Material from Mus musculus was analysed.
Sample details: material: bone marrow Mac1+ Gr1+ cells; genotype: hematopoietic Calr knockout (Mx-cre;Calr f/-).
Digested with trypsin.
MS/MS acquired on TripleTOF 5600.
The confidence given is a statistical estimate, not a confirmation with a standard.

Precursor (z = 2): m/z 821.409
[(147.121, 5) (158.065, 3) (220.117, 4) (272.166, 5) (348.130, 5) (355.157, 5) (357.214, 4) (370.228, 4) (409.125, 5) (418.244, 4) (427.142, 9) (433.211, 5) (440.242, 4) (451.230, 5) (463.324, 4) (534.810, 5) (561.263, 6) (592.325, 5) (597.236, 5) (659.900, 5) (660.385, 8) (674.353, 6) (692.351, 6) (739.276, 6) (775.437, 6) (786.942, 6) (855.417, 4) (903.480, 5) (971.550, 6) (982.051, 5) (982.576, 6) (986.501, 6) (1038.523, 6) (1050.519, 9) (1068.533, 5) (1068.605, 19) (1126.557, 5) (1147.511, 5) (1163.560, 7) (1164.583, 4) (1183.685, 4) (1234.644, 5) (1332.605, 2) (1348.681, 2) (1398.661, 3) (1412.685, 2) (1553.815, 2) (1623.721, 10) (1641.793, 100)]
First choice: DYSLIM[Oxidation]QTLQEER (confidence 0.90)
Mods: oxidation on M6; Molecular formula: C69H112N18O26S; Calculated monoisotopic mass: 1640.7716 Da; Explained intensity: 43%; Backbone bonds with an ion: 6 of 12; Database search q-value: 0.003
Peak identities: b_3-H2O+ 348.13; y_3+ 433.21; y_4+ 561.26; b_5+ 592.33; y_5+ 674.35; y_7+ 903.48; y_8-CH4SO+ 986.50; y_8+ 1050.52; y_9+ 1163.56; prec+ 1641.79